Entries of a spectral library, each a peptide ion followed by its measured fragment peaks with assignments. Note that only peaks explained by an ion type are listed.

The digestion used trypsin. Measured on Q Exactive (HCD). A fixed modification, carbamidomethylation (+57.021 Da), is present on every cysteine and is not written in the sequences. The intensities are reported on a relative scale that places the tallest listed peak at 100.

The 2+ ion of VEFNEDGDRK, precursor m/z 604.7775
84.04 6 E-H2O immonium
84.08 23 K-NH3 immonium
102.05 12 E immonium
120.08 53 F immonium
129.10 45 y1-H2O
130.09 13 y1-NH3
145.06 5 internal DG-CO
147.11 30 y1
173.05 6 internal DG
201.12 87 a2
229.12 100 b2
262.12 12 internal FN
303.21 13 y2
417.19 10 y7++
475.26 24 y4
490.72 12 y8++
546.24 10 y9-H2O++
555.24 10 y9++
590.29 22 y5
719.33 22 y6
816.35 9 y7-NH3
833.37 24 y7
963.40 4 y8-NH3
980.44 31 y8
Confidence: confident, 99%

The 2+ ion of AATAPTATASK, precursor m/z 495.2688
70.07 65 P immonium
74.06 28 T immonium
84.08 100 K-NH3 immonium
115.09 63 a2
129.10 85 y1-H2O
130.09 21 y1-NH3
143.08 47 b2
147.11 38 y1
226.12 88 b3-H2O
244.13 38 b3
252.13 16 internal TAP-H2O
270.14 10 internal TAP
297.16 33 b4-H2O
338.19 64 y7++
477.26 10 y5
578.31 21 y6
675.37 80 y7
746.40 11 y8
Confidence: confident, 99%

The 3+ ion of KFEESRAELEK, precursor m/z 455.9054
102.06 25 E immonium
120.08 41 F immonium
129.10 100 y1-H2O
130.09 51 y1-NH3
147.11 51 y1
258.14 11 y2-H2O
276.16 4 y2
389.24 5 y3
416.73 4 y7++
545.77 15 b9++
619.31 21 y10++
961.49 4 y8
Confidence: confident, 99%

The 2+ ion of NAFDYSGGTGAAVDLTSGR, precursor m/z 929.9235
129.07 6 internal GA
136.07 37 Y immonium
158.09 76 a2
175.12 21 y1
186.09 84 b2
201.12 12 internal DL-CO
229.12 16 internal DL
232.14 12 y2
251.10 13 internal YS
263.10 19 internal FD
315.14 10 b3-H2O
316.13 13 b3-NH3
319.17 23 y3
333.15 52 b3
420.22 28 y4
431.15 12 b4-NH3
448.18 35 b4
533.30 76 y5
648.33 39 y6
747.39 22 y7
818.43 33 y8
889.47 17 y9
946.49 62 y10
1047.53 24 y11
1104.56 35 y12
1143.56 5 y13-H2O
1161.58 87 y13
1230.60 11 y14-H2O
1248.61 100 y14
1411.68 47 y15
1508.69 8 y16-H2O
1526.69 37 y16
Confidence: confident, 99%